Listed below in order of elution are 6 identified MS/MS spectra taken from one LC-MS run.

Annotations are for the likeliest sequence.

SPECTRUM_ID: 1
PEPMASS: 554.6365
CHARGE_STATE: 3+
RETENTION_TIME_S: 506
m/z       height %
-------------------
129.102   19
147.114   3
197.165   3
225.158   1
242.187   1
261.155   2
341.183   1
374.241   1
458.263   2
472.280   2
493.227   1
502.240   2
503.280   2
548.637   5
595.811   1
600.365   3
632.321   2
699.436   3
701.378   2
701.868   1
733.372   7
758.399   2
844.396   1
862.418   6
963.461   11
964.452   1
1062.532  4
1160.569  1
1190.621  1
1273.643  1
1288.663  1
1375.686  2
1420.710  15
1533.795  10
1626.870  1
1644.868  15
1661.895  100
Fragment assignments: y_1-H2O 129.102 | y_1 147.114 | b_2-NH3 225.158 | b_2 242.187 | y_2 261.155 | y_3 374.241 | internal-TEKV 458.263 | b_4 472.280 | y_4 503.280 | precursor-H2O³⁺ 548.637 | y_10²⁺ 595.811 | b_5 600.365 | y_5 632.321 | b_6 699.436 | b_12²⁺ 701.378 | y_12-H2O²⁺ 701.868 | y_6 733.372 | b_13²⁺ 758.399 | y_7-H2O 844.396 | y_7 862.418 | y_8 963.461 | y_9 1062.532 | y_10 1190.621 | b_11 1288.663 | y_12 1420.710 | y_13 1533.795 | precursor 1661.895
Top hit: KITEKVTETEELNK, probability 0.99
Measured neutral mass: 1660.888 Da
Order taken from the database: T3-E4

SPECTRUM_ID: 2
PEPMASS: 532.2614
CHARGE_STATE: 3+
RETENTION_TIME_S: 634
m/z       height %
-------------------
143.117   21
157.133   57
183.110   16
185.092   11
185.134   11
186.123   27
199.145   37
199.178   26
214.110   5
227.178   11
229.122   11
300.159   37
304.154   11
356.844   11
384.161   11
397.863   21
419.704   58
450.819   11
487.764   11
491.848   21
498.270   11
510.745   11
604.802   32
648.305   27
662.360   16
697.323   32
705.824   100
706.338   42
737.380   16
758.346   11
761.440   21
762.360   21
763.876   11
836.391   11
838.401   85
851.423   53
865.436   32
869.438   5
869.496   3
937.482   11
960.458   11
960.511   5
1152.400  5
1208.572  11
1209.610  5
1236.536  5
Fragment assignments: a_2 157.133 | b_3 300.159 | y_10²⁺ 604.802 | y_11²⁺ 648.305 | y_12-NH3²⁺ 697.323 | y_12²⁺ 705.824 | y_13²⁺ 762.360 | y_7 937.482 | y_10 1208.572
Top hit: ALDSPSSNDKYIER, probability 0.90
Measured neutral mass: 1593.762 Da
Order taken from the database: P5-S7, N8-R14

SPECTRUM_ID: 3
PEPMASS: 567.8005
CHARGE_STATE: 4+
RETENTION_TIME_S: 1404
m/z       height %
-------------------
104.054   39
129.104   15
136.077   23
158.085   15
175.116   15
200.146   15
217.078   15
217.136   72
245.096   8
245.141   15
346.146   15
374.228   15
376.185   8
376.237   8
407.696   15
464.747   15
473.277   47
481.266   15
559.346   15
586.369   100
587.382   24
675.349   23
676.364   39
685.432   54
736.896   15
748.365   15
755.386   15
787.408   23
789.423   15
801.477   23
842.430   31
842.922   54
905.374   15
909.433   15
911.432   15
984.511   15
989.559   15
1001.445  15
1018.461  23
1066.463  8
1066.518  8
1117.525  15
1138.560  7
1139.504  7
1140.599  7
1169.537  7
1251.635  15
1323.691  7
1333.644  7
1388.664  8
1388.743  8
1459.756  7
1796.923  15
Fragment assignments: M immonium 104.054 | Y immonium 136.077 | y_1 175.116 | a_2 217.136 | y_18³⁺ 675.349 | y_14²⁺ 842.430 | y_7 909.433 | y_9 1138.560 | y_10 1251.635 | y_11 1388.743 | y_15 1796.923
Top hit: MLGGLLSAHHLTKDDLYLDR, probability 0.90
Measured neutral mass: 2267.173 Da
Order taken from the database: M1-L2, G3-L5, S7-H9, T12-K13, D14-D19

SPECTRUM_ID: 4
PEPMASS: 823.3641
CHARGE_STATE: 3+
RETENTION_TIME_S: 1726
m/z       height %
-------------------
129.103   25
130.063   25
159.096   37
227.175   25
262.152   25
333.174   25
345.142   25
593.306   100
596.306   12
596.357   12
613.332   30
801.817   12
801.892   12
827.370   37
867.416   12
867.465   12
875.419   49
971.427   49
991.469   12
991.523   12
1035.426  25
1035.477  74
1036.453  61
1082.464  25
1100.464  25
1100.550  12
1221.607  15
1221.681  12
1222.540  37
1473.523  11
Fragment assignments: y_2 262.152 | y_5 593.306 | b_5-NH3 596.306 | b_5 613.332 | y_7 827.370 | b_7 875.419 | y_9 971.427 | b_8 1035.477 | y_10-H2O 1082.464 | y_10 1100.464
Top hit: RVEEVFDC[+57.0215]WFESGSM[+15.9949]PYASR, probability 0.90
Measured neutral mass: 2467.070 Da
Order taken from the database: R1-V5, F6-D7, W9-F10, S12-G13, S14-M15, P16-A18, S19-R20

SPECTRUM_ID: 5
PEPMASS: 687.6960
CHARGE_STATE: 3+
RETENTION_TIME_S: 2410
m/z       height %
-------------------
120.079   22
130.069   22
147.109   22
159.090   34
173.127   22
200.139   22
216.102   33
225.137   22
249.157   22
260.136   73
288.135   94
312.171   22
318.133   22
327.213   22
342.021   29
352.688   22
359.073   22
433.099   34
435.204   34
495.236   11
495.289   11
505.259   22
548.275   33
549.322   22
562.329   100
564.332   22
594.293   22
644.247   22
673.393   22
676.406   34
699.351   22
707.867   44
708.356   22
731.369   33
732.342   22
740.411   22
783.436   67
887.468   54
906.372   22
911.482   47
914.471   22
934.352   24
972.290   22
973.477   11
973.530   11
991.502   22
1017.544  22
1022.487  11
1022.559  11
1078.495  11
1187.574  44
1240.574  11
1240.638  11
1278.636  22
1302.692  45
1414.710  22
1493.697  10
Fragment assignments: F immonium 120.079 | W immonium 159.090 | a_2 260.136 | b_2 288.135 | y_3-H2O 327.213 | b_3 435.204 | y_5 549.322 | y_11²⁺ 594.293 | y_13-NH3²⁺ 699.351 | y_13²⁺ 707.867 | y_7 783.436 | y_16²⁺ 887.468 | y_9 911.482 | y_11 1187.574 | b_11 1278.636 | y_13 1414.710
Top hit: TWFLVNLFEGAPHGFAVR, probability 0.90
Measured neutral mass: 2060.066 Da
Order taken from the database: T1-W2, L4-V5, N6-L7, F8-E9, G10-A11, P12-H13, G14-R18

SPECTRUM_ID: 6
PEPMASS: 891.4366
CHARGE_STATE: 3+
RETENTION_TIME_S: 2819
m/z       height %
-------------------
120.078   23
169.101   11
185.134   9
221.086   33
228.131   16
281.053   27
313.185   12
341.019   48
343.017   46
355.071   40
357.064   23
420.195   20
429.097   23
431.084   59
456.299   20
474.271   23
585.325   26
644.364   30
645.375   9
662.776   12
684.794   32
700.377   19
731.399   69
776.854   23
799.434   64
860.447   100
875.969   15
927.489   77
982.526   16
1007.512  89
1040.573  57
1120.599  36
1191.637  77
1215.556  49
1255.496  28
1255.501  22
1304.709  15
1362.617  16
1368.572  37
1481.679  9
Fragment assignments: F immonium 120.078 | internal-GLG 228.131 | y_4 474.271 | y_6 644.364 | b_11²⁺ 684.794 | y_7 731.399 | b_13²⁺ 776.854 | y_8 860.447 | y_9 1007.512 | y_10 1120.599 | y_11 1191.637 | b_10 1255.501 | y_12 1304.709 | b_11 1368.572 | b_12 1481.679
Top hit: TYEHNGYFNELIALFESGLGLER, probability 0.90
Measured neutral mass: 2671.288 Da
Order taken from the database: T1-E10, G18-L19, G20-R23

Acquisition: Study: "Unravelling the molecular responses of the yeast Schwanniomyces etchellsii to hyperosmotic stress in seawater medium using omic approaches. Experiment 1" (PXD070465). Schwanniomyces etchellsii was grown in freshwater-based (YPD) or seawater-based (SW-YPD) medium and sampled at different growth stages. Proteomes were compared to find molecular features behind its halotolerance. Sample conditions: organism: Schwanniomyces etchellsii; strain: CECT 11406; material: yeast cells. Proteolytic enzyme: trypsin. Spectra were acquired on TripleTOF 6600+.